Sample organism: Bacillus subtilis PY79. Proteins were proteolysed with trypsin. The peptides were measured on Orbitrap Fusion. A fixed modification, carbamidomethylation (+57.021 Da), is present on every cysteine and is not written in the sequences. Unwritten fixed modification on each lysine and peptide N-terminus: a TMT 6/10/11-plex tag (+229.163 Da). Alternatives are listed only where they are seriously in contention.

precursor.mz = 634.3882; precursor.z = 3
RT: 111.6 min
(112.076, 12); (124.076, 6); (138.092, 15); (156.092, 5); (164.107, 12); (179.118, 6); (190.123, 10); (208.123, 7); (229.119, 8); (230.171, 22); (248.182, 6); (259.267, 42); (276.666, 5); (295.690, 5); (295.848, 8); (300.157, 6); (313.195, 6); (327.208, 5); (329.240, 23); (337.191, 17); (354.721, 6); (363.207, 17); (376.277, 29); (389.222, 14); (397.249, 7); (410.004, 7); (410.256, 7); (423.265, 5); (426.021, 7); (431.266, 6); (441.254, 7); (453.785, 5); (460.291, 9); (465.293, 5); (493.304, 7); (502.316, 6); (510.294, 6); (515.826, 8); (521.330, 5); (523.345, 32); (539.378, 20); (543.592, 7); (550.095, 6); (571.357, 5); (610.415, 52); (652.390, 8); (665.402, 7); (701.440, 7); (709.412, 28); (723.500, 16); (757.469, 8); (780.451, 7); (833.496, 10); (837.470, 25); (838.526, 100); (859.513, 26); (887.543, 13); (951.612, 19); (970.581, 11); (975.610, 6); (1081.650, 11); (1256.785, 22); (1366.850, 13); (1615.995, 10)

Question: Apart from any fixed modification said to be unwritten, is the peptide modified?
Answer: None.

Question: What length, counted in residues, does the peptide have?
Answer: It has 14 residues.

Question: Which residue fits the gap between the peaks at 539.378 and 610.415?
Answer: Subtraction gives 71.037, which matches the residue mass of alanine (A) (71.037).

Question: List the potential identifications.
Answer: VPLALDLLGAGEFK
Conf.: 99%

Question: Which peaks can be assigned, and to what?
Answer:
ion	m/z
int(LD)	229.119
whole tag	230.171
int(ALD)	300.157
b1	329.240
y1	376.277
int(PLALD)	510.294
y2	523.345
b3	539.378
b4	610.415
y3	652.390
y4	709.412
b5	723.500
y5	780.451
y6	837.470
b6	838.526
b7	951.612

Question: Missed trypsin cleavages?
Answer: No site was missed.

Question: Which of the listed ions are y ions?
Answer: y1, y2, y3, y4, y5 and y6.